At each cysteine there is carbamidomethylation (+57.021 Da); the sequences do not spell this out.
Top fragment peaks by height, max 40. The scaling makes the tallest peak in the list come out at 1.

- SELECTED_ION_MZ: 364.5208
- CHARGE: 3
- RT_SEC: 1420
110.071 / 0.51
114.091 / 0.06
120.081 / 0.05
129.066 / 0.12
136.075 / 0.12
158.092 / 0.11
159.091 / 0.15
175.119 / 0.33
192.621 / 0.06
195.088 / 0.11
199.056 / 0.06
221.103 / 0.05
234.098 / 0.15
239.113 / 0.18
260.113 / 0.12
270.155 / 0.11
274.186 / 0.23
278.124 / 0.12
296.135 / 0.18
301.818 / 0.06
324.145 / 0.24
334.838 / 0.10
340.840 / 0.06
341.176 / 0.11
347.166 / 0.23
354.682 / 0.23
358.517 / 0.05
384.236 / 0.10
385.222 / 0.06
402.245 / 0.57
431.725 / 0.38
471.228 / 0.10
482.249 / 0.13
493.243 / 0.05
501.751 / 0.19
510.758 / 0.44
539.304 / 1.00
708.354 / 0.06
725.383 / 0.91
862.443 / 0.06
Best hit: AGTHWHQVR (confidence 99%)
Elemental formula: C48H70N18O12; Monoisotopic mass: 1090.5421 Da; Matched intensity: 83%; Bonds covered: 8 of 8; Protein match: DET1 homolog (DET1, Q7L5Y6); Residues: 32-40; Taxon: Homo sapiens; Measured neutral mass: 1090.541 Da; Residues whose order the peaks leave open: none
Assignments: {"imm(H)": 110.07, "b2": 129.07, "y1-17": 158.09, "imm(W)": 159.09, "y1": 175.12, "int TH-18": 221.10, "int TH": 239.11, "y4^2+": 270.16, "y2": 274.19, "int GTH-18": 278.12, "int GTH": 296.14, "int HW": 324.15, "y8^3+": 340.84, "y5-17^2+": 354.68, "p-18^3+": 358.52, "y3-18": 384.24, "y3-17": 385.22, "y3": 402.25, "y6^2+": 431.73, "y7^2+": 482.25, "y8-18^2+": 501.75, "y8^2+": 510.76, "y4": 539.30, "y5-17": 708.35, "y5": 725.38, "y6": 862.44}

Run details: Species sampled: Homo sapiens. Proteolytic enzyme: trypsin. Frag. method: HCD.